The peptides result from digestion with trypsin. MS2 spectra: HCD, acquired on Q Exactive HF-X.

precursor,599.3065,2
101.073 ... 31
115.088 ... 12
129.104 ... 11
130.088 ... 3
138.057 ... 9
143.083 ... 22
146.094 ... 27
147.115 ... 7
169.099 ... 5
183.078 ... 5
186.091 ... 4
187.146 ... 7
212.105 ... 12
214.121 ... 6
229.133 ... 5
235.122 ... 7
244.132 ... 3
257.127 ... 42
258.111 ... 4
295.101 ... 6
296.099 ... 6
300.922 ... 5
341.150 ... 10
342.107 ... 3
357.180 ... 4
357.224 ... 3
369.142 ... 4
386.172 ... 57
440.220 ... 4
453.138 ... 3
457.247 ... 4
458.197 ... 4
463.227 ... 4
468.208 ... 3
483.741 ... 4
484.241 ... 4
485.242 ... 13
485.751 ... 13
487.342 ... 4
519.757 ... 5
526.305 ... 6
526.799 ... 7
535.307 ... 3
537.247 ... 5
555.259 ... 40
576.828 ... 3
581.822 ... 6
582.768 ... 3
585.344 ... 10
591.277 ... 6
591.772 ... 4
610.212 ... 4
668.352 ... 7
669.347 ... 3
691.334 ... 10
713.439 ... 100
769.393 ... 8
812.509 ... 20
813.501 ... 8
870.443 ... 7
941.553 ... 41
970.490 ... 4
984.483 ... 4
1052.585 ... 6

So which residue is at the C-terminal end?
A (alanine).

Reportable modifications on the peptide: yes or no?
No, there is none to report.

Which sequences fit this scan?
AAANTTLPHSSGA 99%

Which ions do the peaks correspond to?
115.088 = a2; 143.083 = b2; 214.121 = b3; 483.741 = y10-H2O²⁺; 484.241 = y10-H2O²⁺ 13C; 519.757 = y11-NH3²⁺; 537.247 = y6-H2O; 555.259 = y6; 769.393 = y8; 870.443 = y9; 984.483 = y10

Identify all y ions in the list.
y6, y8, y9 and y10.

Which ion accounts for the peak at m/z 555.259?
The ion at m/z 555.259 is y6, corresponding to the last 6 residues (PHSSGA), charge 1+.

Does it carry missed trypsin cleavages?
Zero.

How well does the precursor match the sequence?
+16.6 ppm, based on a calculated m/z of 599.2966.